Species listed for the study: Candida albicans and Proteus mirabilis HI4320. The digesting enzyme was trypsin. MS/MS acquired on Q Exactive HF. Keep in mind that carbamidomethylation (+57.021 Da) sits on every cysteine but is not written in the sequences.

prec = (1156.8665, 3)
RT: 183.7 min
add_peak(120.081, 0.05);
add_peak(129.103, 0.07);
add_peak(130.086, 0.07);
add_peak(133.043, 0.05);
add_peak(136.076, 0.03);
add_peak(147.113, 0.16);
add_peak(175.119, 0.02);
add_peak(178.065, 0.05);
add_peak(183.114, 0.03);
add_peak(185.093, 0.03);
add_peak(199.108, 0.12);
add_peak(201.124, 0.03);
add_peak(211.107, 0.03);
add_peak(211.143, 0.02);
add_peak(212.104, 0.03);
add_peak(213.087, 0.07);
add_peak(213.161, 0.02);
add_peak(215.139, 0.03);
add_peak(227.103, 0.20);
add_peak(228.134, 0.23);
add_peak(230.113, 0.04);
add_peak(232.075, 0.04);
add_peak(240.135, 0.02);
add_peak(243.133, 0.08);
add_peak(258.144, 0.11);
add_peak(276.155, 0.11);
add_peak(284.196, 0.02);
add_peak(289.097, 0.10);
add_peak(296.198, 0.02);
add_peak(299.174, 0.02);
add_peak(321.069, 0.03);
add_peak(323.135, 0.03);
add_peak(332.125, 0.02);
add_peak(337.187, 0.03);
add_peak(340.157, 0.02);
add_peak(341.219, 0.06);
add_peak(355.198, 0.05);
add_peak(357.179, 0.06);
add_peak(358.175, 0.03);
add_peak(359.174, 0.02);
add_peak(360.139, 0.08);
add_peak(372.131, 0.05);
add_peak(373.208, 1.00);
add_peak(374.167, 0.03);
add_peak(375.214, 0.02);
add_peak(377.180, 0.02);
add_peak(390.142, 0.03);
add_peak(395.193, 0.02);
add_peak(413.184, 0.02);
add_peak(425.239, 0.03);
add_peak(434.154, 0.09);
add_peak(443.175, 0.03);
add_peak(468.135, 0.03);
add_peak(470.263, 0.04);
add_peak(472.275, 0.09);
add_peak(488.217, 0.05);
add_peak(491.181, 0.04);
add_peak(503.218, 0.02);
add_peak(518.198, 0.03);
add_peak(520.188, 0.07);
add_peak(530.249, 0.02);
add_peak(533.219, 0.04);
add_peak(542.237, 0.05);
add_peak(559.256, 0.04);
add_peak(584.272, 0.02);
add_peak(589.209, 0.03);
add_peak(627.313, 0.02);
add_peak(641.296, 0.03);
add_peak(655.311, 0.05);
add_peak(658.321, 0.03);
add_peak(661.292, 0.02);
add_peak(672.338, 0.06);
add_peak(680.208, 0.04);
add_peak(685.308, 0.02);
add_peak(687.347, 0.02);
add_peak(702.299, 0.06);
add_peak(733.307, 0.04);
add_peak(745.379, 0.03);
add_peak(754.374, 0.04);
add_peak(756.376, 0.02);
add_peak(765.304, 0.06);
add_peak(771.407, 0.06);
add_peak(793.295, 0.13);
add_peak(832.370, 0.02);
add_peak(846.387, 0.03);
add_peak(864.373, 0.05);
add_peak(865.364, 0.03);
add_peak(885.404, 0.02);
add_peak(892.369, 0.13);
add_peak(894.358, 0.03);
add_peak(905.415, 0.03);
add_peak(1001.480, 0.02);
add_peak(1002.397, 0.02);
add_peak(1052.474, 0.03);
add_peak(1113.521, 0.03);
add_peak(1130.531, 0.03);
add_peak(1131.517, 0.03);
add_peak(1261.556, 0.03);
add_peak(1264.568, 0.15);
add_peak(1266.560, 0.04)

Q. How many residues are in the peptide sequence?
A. Peptide length = 29 residues.

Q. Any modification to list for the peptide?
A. No.

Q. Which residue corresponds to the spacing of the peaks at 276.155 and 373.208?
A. The gap equals 97.053 and corresponds to proline (P), which has a residue mass of 97.053.

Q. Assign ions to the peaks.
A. y1 (147.11); y2 (276.16); y3 (373.21); y4 (472.28); y6 (745.38); y7 (905.42); y8 (1052.47); y9++ (584.27); y10 (1264.57); b2 (228.13); b3 (341.22); b4 (470.26); b6 (672.34); b7 (771.41); b9 (1001.48); b10 (1130.53); b11 (1261.56); y1-H2O (129.10); y1-NH3 (130.09); y2-H2O (258.14); y3-H2O (355.20); b2-NH3 (211.11); b6-NH3 (655.31); b7-NH3 (754.37); b10-NH3 (1113.52); VT-H2O internal (183.11); PD-CO internal (185.09); PE-CO internal (199.11); VT internal (201.12); QT-H2O internal (212.10); PD internal (213.09); LV internal (213.16); LE-CO internal (215.14); PE internal (227.10); QT internal (230.11); AC internal (232.08); LE internal (243.13); CQ internal (289.10); CC internal (321.07); EMA internal (332.13); NLE internal (357.18); TEE internal (360.14); CQT-H2O internal (372.13); CQT internal (390.14); CCL internal (434.15); FCC internal (468.14); NLEM internal (488.22); TEEM internal (491.18); EEMI internal (503.22); CQTQ internal (518.20); PDFC internal (520.19); CCLV internal (533.22); PDFCCL internal (793.30); F immonium (120.08); C(cam) immonium (133.04)

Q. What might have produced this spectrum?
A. LNLEMAVTEEMIEIACQTQPDFCCLVPEK, probability 99%